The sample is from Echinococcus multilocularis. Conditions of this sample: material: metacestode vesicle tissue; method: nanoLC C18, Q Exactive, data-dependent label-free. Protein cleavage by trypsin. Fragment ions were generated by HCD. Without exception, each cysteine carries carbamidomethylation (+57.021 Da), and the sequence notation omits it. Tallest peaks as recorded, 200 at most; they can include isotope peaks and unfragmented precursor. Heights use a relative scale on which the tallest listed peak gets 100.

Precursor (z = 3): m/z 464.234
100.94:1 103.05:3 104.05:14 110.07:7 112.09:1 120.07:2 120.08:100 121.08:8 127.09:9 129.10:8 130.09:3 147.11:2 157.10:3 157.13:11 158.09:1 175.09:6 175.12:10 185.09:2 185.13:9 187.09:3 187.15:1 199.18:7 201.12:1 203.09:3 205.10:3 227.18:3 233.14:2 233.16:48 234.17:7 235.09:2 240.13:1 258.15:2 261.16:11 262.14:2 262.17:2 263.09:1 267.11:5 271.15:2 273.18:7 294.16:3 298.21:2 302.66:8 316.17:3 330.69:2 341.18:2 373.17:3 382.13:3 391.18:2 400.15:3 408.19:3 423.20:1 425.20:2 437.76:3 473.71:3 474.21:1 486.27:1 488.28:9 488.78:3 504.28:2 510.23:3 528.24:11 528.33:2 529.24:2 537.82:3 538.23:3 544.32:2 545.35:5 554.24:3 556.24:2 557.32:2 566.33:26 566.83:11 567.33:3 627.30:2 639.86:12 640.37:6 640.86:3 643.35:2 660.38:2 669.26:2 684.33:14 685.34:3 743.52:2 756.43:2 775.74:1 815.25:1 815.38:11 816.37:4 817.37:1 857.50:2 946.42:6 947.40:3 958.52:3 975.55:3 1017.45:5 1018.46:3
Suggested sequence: FLLAMMGVHEDK [near certain]
PTMs: none
Calculated mass: 1389.6785 Da
Matched intensity: 65%
Cleavages seen: 9 of 11
Taxon: Echinococcus multilocularis
Precursor neutral mass: 1389.680 Da
Residues the ladder does not order: F1-L2, G7-V8
Ions assigned:
* 104.05 = imm(M)
* 110.07 = imm(H)
* 120.08 = imm(F)
* 121.08 = imm(F) iso1
* 129.10 = y1-H2O
* 130.09 = y1-NH3
* 147.11 = y1
* 157.10 = GV internal
* 157.13 = LA-CO internal
* 175.09 = AM-CO internal
* 185.13 = LA internal
* 187.09 = y3-H2O^2
* 199.18 = LL-CO internal
* 203.09 = AM internal
* 227.18 = LL internal
* 233.16 = a2
* 234.17 = a2 iso1
* 235.09 = MM-CO internal
* 261.16 = b2
* 262.14 = y2
* 262.17 = b2 iso1
* 263.09 = MM internal
* 267.11 = HE internal
* 294.16 = GVH internal
* 298.21 = LLA internal
* 316.17 = LAM internal
* 373.17 = y3-H2O
* 382.13 = HED internal
* 391.18 = y3
* 408.19 = y7^2
* 423.20 = GVHE internal
* 425.20 = MGVH internal
* 473.71 = y8^2
* 474.21 = y8^2 iso1
* 510.23 = y4-H2O
* 528.24 = y4
* 529.24 = y4 iso1
* 684.33 = y6
* 685.34 = y6 iso1
* 815.38 = y7
* 816.37 = y7 iso1
* 817.37 = y7 iso2
* 946.42 = y8
* 1017.45 = y9
* 1018.46 = y9 iso1